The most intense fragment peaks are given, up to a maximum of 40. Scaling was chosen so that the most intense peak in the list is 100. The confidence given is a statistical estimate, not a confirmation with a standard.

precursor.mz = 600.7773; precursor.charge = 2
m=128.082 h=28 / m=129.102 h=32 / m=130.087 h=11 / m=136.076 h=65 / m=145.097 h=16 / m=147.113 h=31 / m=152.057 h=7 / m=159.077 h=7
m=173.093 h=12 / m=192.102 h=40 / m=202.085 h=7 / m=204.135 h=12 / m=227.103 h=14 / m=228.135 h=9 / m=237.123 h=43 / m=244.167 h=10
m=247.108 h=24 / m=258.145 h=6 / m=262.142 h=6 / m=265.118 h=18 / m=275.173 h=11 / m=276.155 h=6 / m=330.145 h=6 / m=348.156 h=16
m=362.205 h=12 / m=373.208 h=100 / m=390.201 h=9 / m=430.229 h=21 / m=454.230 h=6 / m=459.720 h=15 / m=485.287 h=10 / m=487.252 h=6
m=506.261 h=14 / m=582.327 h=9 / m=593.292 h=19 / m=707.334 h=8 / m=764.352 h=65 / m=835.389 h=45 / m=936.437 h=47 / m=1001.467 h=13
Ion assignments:
y(1) +K: 147.113
y(2) +G: 204.135
y(3) +A: 275.173
y(4) +S: 362.205
y(6) +GS: 506.261
y(7) +S: 593.292
y(8) +N: 707.334
y(9) +G: 764.352
y(10) +A: 835.389
y(11) +T: 936.437
b(2) +YT: 265.118
y(1)-H2O: 129.102
y(1)-NH3: 130.087
y(3)-NH3: 258.145
y(11)-H2O++: 459.720
b(2)-H2O: 247.108
b(3)-H2O: 348.156
a(2): 237.123
internal TA-CO: 145.097
internal SA: 159.077
internal TA: 173.093
internal NS: 202.085
Imm-Y: 136.076
ID: YTTAGNSGSSAGK
Reliability: very strong, 99%
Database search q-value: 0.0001
Species: Danio rerio
Observed mass: 1199.540 Da

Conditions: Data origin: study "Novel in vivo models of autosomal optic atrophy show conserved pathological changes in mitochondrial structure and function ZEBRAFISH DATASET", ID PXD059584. Species sampled: Danio rerio. The sample: material: larval heads. Cleaved with trypsin. Source instrument: Q Exactive. Processing: isotope clusters collapsed and converted to charge 1; other peaks left as measured.